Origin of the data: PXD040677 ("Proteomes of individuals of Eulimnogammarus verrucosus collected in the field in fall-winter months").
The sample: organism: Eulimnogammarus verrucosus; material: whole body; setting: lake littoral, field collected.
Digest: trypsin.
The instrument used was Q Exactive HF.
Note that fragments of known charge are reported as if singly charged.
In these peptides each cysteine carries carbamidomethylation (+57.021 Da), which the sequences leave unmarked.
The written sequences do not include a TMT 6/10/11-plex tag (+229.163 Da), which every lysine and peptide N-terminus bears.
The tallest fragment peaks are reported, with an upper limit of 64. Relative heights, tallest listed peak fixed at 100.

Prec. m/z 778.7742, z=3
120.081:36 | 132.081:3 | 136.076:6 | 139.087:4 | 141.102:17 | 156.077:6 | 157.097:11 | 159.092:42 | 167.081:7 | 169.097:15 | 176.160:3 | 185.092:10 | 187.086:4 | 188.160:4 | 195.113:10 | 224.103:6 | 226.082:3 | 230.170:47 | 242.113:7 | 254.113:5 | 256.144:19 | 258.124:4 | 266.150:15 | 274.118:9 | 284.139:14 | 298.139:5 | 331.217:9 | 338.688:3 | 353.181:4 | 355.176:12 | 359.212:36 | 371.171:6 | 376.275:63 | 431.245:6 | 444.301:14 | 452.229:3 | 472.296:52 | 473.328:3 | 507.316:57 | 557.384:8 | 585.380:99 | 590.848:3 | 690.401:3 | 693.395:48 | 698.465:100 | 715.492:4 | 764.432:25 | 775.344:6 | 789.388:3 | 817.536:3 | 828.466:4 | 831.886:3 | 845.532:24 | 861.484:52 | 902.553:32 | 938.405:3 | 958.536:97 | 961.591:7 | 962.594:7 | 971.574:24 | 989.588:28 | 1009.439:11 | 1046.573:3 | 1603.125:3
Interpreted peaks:
* 376.275 = y1+
* 507.316 = y2+
* 693.395 = y3+
* 764.432 = y4+
* 861.484 = y5+
* 431.245 = y5++
* 958.536 = y6+
* 359.212 = b1+
* 472.296 = b2+
* 585.380 = b3+
* 698.465 = b4+
* 845.532 = b5+
* 902.553 = b6+
* 989.588 = b7+
* 338.688 = y3-NH3++
* 971.574 = b7-H2O+
* 331.217 = a1+
* 444.301 = a2+
* 557.384 = a3+
* 817.536 = a5+
* 961.591 = a7+
* 141.102 = internal PA-CO
* 157.097 = internal SP-CO
* 167.081 = internal SP-H2O
* 169.097 = internal PA
* 185.092 = internal SP
* 195.113 = internal PP
* 224.103 = internal GSP-H2O
* 242.113 = internal GSP
* 258.124 = internal AW
* 266.150 = internal PPA
* 353.181 = internal SPPA
* 355.176 = internal PAW
* 452.229 = internal PPAW
* 120.081 = imm(F)
* 159.092 = imm(W)
* 230.170 = cleaved tag
* 962.594 = a7+ isotope
Assignment: ELLLFGSPW[Oxidation]SPPAWMK isolated at M+1
Confidence: about even
Could also be: ELLLFGSP[Oxidation]WSPPAWMK isolated at M+1 - about even
Neutral mass: 2333.301 Da (M+1 peak)